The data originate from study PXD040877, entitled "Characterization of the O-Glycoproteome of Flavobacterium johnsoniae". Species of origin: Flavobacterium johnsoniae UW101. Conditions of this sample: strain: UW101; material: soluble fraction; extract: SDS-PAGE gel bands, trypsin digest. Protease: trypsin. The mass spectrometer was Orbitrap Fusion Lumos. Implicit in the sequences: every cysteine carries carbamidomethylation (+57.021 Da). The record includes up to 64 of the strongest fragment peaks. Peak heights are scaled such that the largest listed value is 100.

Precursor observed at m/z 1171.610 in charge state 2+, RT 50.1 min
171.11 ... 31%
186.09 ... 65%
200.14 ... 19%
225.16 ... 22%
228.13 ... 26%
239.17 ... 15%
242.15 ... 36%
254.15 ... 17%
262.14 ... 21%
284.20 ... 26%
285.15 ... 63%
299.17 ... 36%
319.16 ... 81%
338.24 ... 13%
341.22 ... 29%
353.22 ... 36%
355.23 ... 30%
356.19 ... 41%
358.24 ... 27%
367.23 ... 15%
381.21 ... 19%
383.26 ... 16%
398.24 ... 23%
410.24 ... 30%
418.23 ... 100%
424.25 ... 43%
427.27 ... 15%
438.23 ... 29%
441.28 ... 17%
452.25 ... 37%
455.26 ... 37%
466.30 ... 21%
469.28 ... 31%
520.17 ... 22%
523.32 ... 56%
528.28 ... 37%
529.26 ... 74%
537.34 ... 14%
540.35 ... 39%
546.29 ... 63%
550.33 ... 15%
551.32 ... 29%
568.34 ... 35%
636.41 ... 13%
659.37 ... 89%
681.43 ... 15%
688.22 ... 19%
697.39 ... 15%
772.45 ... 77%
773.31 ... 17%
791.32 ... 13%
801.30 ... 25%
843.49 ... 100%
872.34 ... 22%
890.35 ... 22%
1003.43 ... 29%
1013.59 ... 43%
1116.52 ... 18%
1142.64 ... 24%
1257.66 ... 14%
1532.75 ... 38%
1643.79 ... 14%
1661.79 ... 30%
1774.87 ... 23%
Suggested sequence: LGIGQVIEGW[+31.9898]DEGIALLQVGDK - 0.90
Elemental formula: C104H168N26O35
Calculated mass: 2341.2165 Da
Matched intensity: 71%
Cleavages seen: 17 of 21
Organism: Flavobacterium johnsoniae
Ions assigned:
843.49 y8
418.23 y4
659.37 y6
319.16 y3
772.45 y7
529.26 y5-NH3
186.09 GQ internal
285.15 GQV internal
546.29 y5
1013.59 y10
356.19 GIGQ internal
540.35 a6
1532.75 y14
452.25 b5-NH3
528.28 y5-H2O
299.17 IGQ internal
242.15 LQ internal
568.34 b6
171.11 b2
469.28 b5
355.23 LLQ internal
1661.79 y15
341.22 b4
551.32 b6-NH3
284.20 b3
228.13 QV internal
1142.64 y11
398.24 IGQV internal
1774.87 y16
520.17 EGW[+31.9898]D internal
262.14 y2
200.14 QV-CO internal
441.28 a5
550.33 b6-H2O
681.43 b7
1643.79 y15-H2O
1257.66 y12